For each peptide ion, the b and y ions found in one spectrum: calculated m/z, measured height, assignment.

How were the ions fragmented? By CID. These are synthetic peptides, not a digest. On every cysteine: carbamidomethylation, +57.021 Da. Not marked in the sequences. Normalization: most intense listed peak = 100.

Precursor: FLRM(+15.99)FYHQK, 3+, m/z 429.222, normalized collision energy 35
m/z: 138.089 Int.: 1 [y2^2]
m/z: 147.113 Int.: 4 [y1]
m/z: 206.619 Int.: 6 [y3^2]
m/z: 209.134 Int.: 1 [b3^2]
m/z: 261.160 Int.: 9 [b2]
m/z: 275.171 Int.: 12 [y2]
m/z: 282.652 Int.: 6 [b4^2]
m/z: 288.150 Int.: 6 [y4^2]
m/z: 356.186 Int.: 6 [b5^2]
m/z: 361.685 Int.: 4 [y5^2]
m/z: 412.230 Int.: 59 [y3]
m/z: 417.261 Int.: 32 [b3]
m/z: 435.202 Int.: 1 [y6^2]
m/z: 437.718 Int.: 3 [b6^2]
m/z: 506.247 Int.: 43 [b7^2]
m/z: 513.253 Int.: 100 [y7^2]
m/z: 564.296 Int.: 5 [b4]
m/z: 569.795 Int.: 87 [y8^2]
m/z: 570.276 Int.: 87 [b8^2]
m/z: 575.294 Int.: 20 [y4]
m/z: 711.365 Int.: 10 [b5]
m/z: 722.362 Int.: 4 [y5]
m/z: 869.397 Int.: 1 [y6]
m/z: 874.428 Int.: 7 [b6]
m/z: 1011.487 Int.: 2 [b7]

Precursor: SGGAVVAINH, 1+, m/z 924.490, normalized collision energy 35
m/z: 270.120 Int.: 11 [y2]
m/z: 372.188 Int.: 20 [b5]
m/z: 383.204 Int.: 28 [y3]
m/z: 454.241 Int.: 56 [y4]
m/z: 471.256 Int.: 26 [b6]
m/z: 542.293 Int.: 73 [b7]
m/z: 553.309 Int.: 53 [y5]
m/z: 652.378 Int.: 24 [y6]
m/z: 655.377 Int.: 100 [b8]
m/z: 723.415 Int.: 11 [y7]
m/z: 769.420 Int.: 58 [b9]
m/z: 780.436 Int.: 33 [y8]
m/z: 837.458 Int.: 9 [y9]

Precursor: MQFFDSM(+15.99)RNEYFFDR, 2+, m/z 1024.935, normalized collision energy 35
m/z: 290.146 Int.: 1 [y2]
m/z: 407.175 Int.: 5 [b3]
m/z: 437.214 Int.: 6 [y3]
m/z: 530.223 Int.: 1 [b8^2]
m/z: 554.243 Int.: 2 [b4]
m/z: 573.770 Int.: 3 [y8^2]
m/z: 584.283 Int.: 9 [y4]
m/z: 587.244 Int.: 1 [b9^2]
m/z: 647.288 Int.: 1 [y9^2]
m/z: 669.270 Int.: 7 [b5]
m/z: 690.804 Int.: 100 [y10^2]
m/z: 733.297 Int.: 2 [b11^2]
m/z: 747.346 Int.: 53 [y5]
m/z: 748.317 Int.: 27 [y11^2]
m/z: 756.302 Int.: 2 [b6]
m/z: 876.389 Int.: 8 [y6]
m/z: 880.366 Int.: 2 [b13^2]
m/z: 895.386 Int.: 7 [y13^2]
m/z: 903.338 Int.: 2 [b7]
m/z: 937.879 Int.: 1 [b14^2]
m/z: 990.432 Int.: 16 [y7]
m/z: 1059.439 Int.: 4 [b8]
m/z: 1146.533 Int.: 1 [y8]
m/z: 1173.482 Int.: 3 [b9]
m/z: 1293.568 Int.: 2 [y9]
m/z: 1302.524 Int.: 23 [b10]
m/z: 1380.600 Int.: 5 [y10]
m/z: 1465.588 Int.: 4 [b11]
m/z: 1495.627 Int.: 1 [y11]
m/z: 1612.656 Int.: 4 [b12]
m/z: 1642.695 Int.: 1 [y12]
m/z: 1759.724 Int.: 2 [b13]
m/z: 1874.751 Int.: 29 [b14]

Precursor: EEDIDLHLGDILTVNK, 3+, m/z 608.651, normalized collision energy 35
m/z: 231.140 Int.: 1 [y4^2]
m/z: 259.092 Int.: 1 [b2]
m/z: 261.156 Int.: 1 [y2]
m/z: 287.682 Int.: 2 [y5^2]
m/z: 344.224 Int.: 2 [y6^2]
m/z: 360.224 Int.: 4 [y3]
m/z: 374.119 Int.: 1 [b3]
m/z: 401.737 Int.: 1 [y7^2]
m/z: 426.690 Int.: 1 [b7^2]
m/z: 430.248 Int.: 1 [y8^2]
m/z: 461.272 Int.: 20 [y4]
m/z: 483.232 Int.: 1 [b8^2]
m/z: 486.790 Int.: 1 [y9^2]
m/z: 487.203 Int.: 1 [b4]
m/z: 511.743 Int.: 1 [b9^2]
m/z: 555.319 Int.: 9 [y10^2]
m/z: 569.257 Int.: 1 [b10^2]
m/z: 574.356 Int.: 23 [y5]
m/z: 602.230 Int.: 1 [b5]
m/z: 611.861 Int.: 1 [y11^2]
m/z: 625.799 Int.: 1 [b11^2]
m/z: 669.375 Int.: 100 [y12^2]
m/z: 682.341 Int.: 1 [b12^2]
m/z: 687.440 Int.: 3 [y6]
m/z: 715.314 Int.: 1 [b6]
m/z: 725.917 Int.: 7 [y13^2]
m/z: 732.864 Int.: 1 [b13^2]
m/z: 782.399 Int.: 1 [b14^2]
m/z: 783.430 Int.: 17 [y14^2]
m/z: 802.467 Int.: 3 [y7]
m/z: 839.420 Int.: 1 [b15^2]
m/z: 847.952 Int.: 1 [y15^2]
m/z: 852.373 Int.: 1 [b7]
m/z: 859.488 Int.: 3 [y8]
m/z: 965.457 Int.: 1 [b8]
m/z: 972.572 Int.: 3 [y9]
m/z: 1022.479 Int.: 1 [b9]
m/z: 1109.631 Int.: 1 [y10]
m/z: 1137.506 Int.: 1 [b10]
m/z: 1250.590 Int.: 1 [b11]
m/z: 1363.674 Int.: 1 [b12]

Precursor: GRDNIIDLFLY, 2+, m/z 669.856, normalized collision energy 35
m/z: 214.130 Int.: 1 [b2]
m/z: 295.165 Int.: 15 [y2]
m/z: 329.157 Int.: 1 [b3]
m/z: 335.188 Int.: 1 [b6^2]
m/z: 392.701 Int.: 1 [b7^2]
m/z: 442.234 Int.: 7 [y3]
m/z: 443.200 Int.: 2 [b4]
m/z: 449.243 Int.: 4 [b8^2]
m/z: 522.777 Int.: 58 [b9^2]
m/z: 555.318 Int.: 3 [y4]
m/z: 556.284 Int.: 10 [b5]
m/z: 579.319 Int.: 100 [b10^2]
m/z: 641.346 Int.: 7 [y10^2]
m/z: 669.368 Int.: 1 [b6]
m/z: 783.429 Int.: 2 [y6]
m/z: 784.395 Int.: 8 [b7]
m/z: 896.513 Int.: 1 [y7]
m/z: 897.479 Int.: 22 [b8]
m/z: 1010.556 Int.: 1 [y8]
m/z: 1044.547 Int.: 50 [b9]
m/z: 1125.583 Int.: 1 [y9]
m/z: 1157.631 Int.: 8 [b10]

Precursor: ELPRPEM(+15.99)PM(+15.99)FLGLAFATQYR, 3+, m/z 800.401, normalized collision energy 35
m/z: 243.134 Int.: 1 [b2]
m/z: 284.148 Int.: 1 [y4^2]
m/z: 297.174 Int.: 1 [b5^2]
m/z: 338.182 Int.: 27 [y2]
m/z: 340.187 Int.: 1 [b3]
m/z: 393.201 Int.: 1 [y6^2]
m/z: 428.719 Int.: 1 [y7^2]
m/z: 466.241 Int.: 29 [y3]
m/z: 483.739 Int.: 1 [b8^2]
m/z: 485.261 Int.: 1 [y8^2]
m/z: 496.288 Int.: 4 [b4]
m/z: 513.772 Int.: 2 [y9^2]
m/z: 557.257 Int.: 4 [b9^2]
m/z: 567.289 Int.: 76 [y4]
m/z: 570.314 Int.: 2 [y10^2]
m/z: 593.341 Int.: 1 [b5]
m/z: 630.791 Int.: 22 [b10^2]
m/z: 638.326 Int.: 53 [y5]
m/z: 643.848 Int.: 1 [y11^2]
m/z: 687.333 Int.: 79 [b11^2]
m/z: 715.844 Int.: 29 [b12^2]
m/z: 722.383 Int.: 2 [b6]
m/z: 765.892 Int.: 20 [y13^2]
m/z: 772.386 Int.: 93 [b13^2]
m/z: 785.394 Int.: 96 [y6]
m/z: 807.905 Int.: 17 [b14^2]
m/z: 839.410 Int.: 3 [y14^2]
m/z: 856.431 Int.: 61 [y7]
m/z: 869.419 Int.: 11 [b7]
m/z: 881.439 Int.: 70 [b15^2]
m/z: 903.931 Int.: 1 [y15^2]
m/z: 916.957 Int.: 100 [b16^2]
m/z: 952.458 Int.: 6 [y16^2]
m/z: 966.471 Int.: 1 [b8]
m/z: 967.481 Int.: 43 [b17^2]
m/z: 969.515 Int.: 12 [y8]
m/z: 1026.537 Int.: 49 [y9]
m/z: 1030.508 Int.: 1 [y17^2]
m/z: 1113.042 Int.: 25 [b19^2]
m/z: 1113.507 Int.: 25 [b9]
m/z: 1135.577 Int.: 1 [y19^2]
m/z: 1139.621 Int.: 8 [y10]
m/z: 1260.575 Int.: 3 [b10]
m/z: 1286.689 Int.: 1 [y11]
m/z: 1373.659 Int.: 3 [b11]
m/z: 1430.681 Int.: 1 [b12]
m/z: 1433.725 Int.: 1 [y12]
m/z: 1543.765 Int.: 1 [b13]
m/z: 1614.802 Int.: 1 [b14]

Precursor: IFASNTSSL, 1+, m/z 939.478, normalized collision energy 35
m/z: 332.197 Int.: 7 [b3]
m/z: 407.214 Int.: 10 [y4]
m/z: 419.229 Int.: 3 [b4]
m/z: 521.257 Int.: 24 [y5]
m/z: 533.272 Int.: 12 [b5]
m/z: 608.289 Int.: 73 [y6]
m/z: 634.320 Int.: 22 [b6]
m/z: 679.326 Int.: 100 [y7]
m/z: 721.352 Int.: 39 [b7]
m/z: 808.384 Int.: 71 [b8]
m/z: 826.394 Int.: 22 [y8]

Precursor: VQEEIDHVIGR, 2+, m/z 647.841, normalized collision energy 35
m/z: 228.134 Int.: 21 [b2]
m/z: 232.140 Int.: 16 [y2]
m/z: 291.180 Int.: 1 [y5^2]
m/z: 345.224 Int.: 26 [y3]
m/z: 348.693 Int.: 1 [y6^2]
m/z: 357.177 Int.: 12 [b3]
m/z: 405.235 Int.: 6 [y7^2]
m/z: 426.198 Int.: 1 [b7^2]
m/z: 444.293 Int.: 30 [y4]
m/z: 475.733 Int.: 1 [b8^2]
m/z: 486.219 Int.: 15 [b4]
m/z: 532.275 Int.: 3 [b9^2]
m/z: 534.278 Int.: 52 [y9^2]
m/z: 560.785 Int.: 4 [b10^2]
m/z: 581.352 Int.: 58 [y5]
m/z: 598.307 Int.: 17 [y10^2]
m/z: 599.304 Int.: 21 [b5]
m/z: 696.379 Int.: 66 [y6]
m/z: 714.330 Int.: 9 [b6]
m/z: 809.463 Int.: 42 [y7]
m/z: 851.389 Int.: 14 [b7]
m/z: 938.505 Int.: 40 [y8]
m/z: 950.458 Int.: 28 [b8]
m/z: 1063.542 Int.: 27 [b9]
m/z: 1067.548 Int.: 100 [y9]
m/z: 1120.563 Int.: 5 [b10]
m/z: 1195.607 Int.: 1 [y10]

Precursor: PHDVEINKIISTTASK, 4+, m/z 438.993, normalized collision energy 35
m/z: 147.113 Int.: 3 [y1]
m/z: 153.095 Int.: 2 [y3^2]
m/z: 203.618 Int.: 17 [y4^2]
m/z: 225.111 Int.: 11 [b4^2]
m/z: 234.145 Int.: 10 [y2]
m/z: 235.119 Int.: 11 [b2]
m/z: 254.142 Int.: 20 [y5^2]
m/z: 289.632 Int.: 53 [b5^2]
m/z: 297.658 Int.: 22 [y6^2]
m/z: 305.182 Int.: 52 [y3]
m/z: 311.831 Int.: 2 [b8^3]
m/z: 346.174 Int.: 28 [b6^2]
m/z: 349.526 Int.: 5 [b9^3]
m/z: 350.146 Int.: 13 [b3]
m/z: 354.200 Int.: 12 [y7^2]
m/z: 354.877 Int.: 7 [y10^3]
m/z: 387.221 Int.: 28 [b10^3]
m/z: 392.571 Int.: 36 [y11^3]
m/z: 403.196 Int.: 12 [b7^2]
m/z: 406.230 Int.: 78 [y4]
m/z: 410.742 Int.: 25 [y8^2]
m/z: 416.231 Int.: 56 [b11^3]
m/z: 435.586 Int.: 1 [y12^3]
m/z: 449.214 Int.: 19 [b4]
m/z: 467.243 Int.: 18 [b8^2]
m/z: 468.608 Int.: 20 [y13^3]
m/z: 474.790 Int.: 7 [y9^2]
m/z: 483.596 Int.: 6 [b13^3]
m/z: 507.275 Int.: 46 [b14^3]
m/z: 507.277 Int.: 46 [y5]
m/z: 523.785 Int.: 100 [b9^2]
m/z: 531.811 Int.: 36 [y10^2]
m/z: 536.286 Int.: 12 [b15^3]
m/z: 578.257 Int.: 33 [b5]
m/z: 580.327 Int.: 86 [b10^2]
m/z: 588.353 Int.: 95 [y11^2]
m/z: 594.309 Int.: 75 [y6]
m/z: 623.843 Int.: 50 [b11^2]
m/z: 652.875 Int.: 31 [y12^2]
m/z: 674.367 Int.: 39 [b12^2]
m/z: 691.341 Int.: 5 [b6]
m/z: 702.409 Int.: 2 [y13^2]
m/z: 707.393 Int.: 6 [y7]
m/z: 724.891 Int.: 3 [b13^2]
m/z: 760.409 Int.: 2 [b14^2]
m/z: 803.925 Int.: 1 [b15^2]
m/z: 805.384 Int.: 2 [b7]
m/z: 820.477 Int.: 1 [y8]
m/z: 933.479 Int.: 3 [b8]
m/z: 1046.563 Int.: 1 [b9]